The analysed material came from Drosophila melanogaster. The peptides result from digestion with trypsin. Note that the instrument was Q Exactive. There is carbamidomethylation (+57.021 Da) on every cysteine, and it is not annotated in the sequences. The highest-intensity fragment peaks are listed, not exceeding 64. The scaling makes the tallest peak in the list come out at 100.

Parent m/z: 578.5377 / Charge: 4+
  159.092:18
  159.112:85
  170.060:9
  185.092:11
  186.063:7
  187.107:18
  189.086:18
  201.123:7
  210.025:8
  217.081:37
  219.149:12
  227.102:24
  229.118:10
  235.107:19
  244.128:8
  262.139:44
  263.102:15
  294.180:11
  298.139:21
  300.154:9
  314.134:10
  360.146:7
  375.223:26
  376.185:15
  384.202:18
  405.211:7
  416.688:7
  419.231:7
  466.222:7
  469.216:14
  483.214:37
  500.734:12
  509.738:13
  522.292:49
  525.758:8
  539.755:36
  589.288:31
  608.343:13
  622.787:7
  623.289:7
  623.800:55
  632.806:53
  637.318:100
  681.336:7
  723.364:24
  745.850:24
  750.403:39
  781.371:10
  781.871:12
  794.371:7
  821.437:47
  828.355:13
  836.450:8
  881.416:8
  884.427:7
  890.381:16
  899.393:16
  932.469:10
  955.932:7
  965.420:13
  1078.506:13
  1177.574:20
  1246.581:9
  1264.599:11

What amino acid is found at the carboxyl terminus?
Lysine, symbol K.

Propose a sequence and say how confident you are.
FVHSDNQHLVSPEALDFLDK
Assignment confidence: confident, 99%
Lower-ranked matches: -

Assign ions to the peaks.
159.112 -> int. VS-CO, 185.092 -> int. SP, 187.107 -> int. VS, 201.123 -> int. LD-CO, 219.149 -> a2, 227.102 -> int. PE, 229.118 -> int. LD, 235.107 -> int. DF-CO, 244.128 -> y2-H2O, 262.139 -> y2, 263.102 -> int. DF, 298.139 -> int. PEA, 300.154 -> int. ALD, 314.134 -> int. SPE, 375.223 -> y3, 376.185 -> int. LDF, 384.202 -> b3, 483.214 -> b8^2, 522.292 -> y4, 539.755 -> b9^2, 589.288 -> b10^2, 623.800 -> b11-H2O^2, 632.806 -> b11^2, 637.318 -> y5, 681.336 -> b12^2, 745.850 -> b13^2, 750.403 -> y6, 781.371 -> b14^2, 781.871 -> b14^2+i, 821.437 -> y7, 828.355 -> b7, 932.469 -> y8-H2O, 965.420 -> b8, 1078.506 -> b9, 1177.574 -> b10, 1246.581 -> b11-H2O, 1264.599 -> b11

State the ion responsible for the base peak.
The peak at m/z 637.318 is assigned to y5, which represents the last 5 residues (DFLDK), charge 1+.

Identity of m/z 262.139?
The ion at m/z 262.139 is y2, corresponding to the last 2 residues (DK), charge 1+.

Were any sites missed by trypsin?
No.

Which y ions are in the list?
y2, y3, y4, y5, y6 and y7.